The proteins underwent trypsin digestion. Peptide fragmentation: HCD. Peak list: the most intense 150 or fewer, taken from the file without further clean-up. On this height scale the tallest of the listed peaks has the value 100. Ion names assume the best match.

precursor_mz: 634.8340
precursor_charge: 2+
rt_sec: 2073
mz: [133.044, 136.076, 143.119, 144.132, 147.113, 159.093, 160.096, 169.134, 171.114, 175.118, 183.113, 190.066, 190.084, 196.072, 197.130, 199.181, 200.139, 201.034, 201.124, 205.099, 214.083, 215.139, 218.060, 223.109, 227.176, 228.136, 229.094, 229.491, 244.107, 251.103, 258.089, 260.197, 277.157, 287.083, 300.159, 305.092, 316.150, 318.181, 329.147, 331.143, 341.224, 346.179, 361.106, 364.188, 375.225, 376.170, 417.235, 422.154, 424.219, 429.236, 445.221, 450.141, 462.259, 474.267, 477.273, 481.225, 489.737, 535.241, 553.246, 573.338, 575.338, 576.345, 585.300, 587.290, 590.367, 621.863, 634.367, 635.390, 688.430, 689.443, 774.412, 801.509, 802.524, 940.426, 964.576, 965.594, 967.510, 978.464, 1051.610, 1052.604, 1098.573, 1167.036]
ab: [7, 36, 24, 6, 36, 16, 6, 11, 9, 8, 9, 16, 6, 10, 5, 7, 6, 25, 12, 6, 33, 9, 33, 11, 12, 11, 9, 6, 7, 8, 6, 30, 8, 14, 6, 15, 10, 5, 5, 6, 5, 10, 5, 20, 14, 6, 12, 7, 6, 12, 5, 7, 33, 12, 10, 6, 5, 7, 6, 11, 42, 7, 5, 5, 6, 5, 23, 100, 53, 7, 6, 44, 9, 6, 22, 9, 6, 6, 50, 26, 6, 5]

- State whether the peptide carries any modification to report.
  Yes. Modification list: carbamidomethylation on C2.

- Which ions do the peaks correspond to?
  m/z 147.113: y1 +K
m/z 260.197: y2 +L
m/z 375.225: y3 +D
m/z 462.259: y4 +S
m/z 575.338: y5 +L
m/z 688.430: y6 +L
m/z 801.509: y7 +L
m/z 964.576: y8 +Y
m/z 1051.610: y9 +S
m/z 218.060: b2 +GC(+57.02)
m/z 305.092: b3 +S
m/z 287.083: b3-H2O
m/z 450.141: b4-H2O
m/z 190.066: a2
m/z 183.113: internal LS-H2O
m/z 199.181: internal LL-CO
m/z 201.124: internal LS
m/z 223.109: internal SY-CO
m/z 227.176: internal LL
m/z 251.103: internal SY
m/z 277.157: internal YL
m/z 316.150: internal LSD
m/z 346.179: internal SYL-H2O
m/z 364.188: internal SYL
m/z 429.236: internal LLSD
m/z 477.273: internal SYLL
m/z 133.044: C(cam) immonium
m/z 136.076: Y immonium
m/z 576.345: y5 M+1

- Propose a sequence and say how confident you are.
  GC(+57.02)SYLLLSDLK, probability 99%

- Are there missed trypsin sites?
  No missed sites.

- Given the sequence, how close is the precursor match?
  The m/z should be 634.8314 in theory, so the error is +4.1 ppm.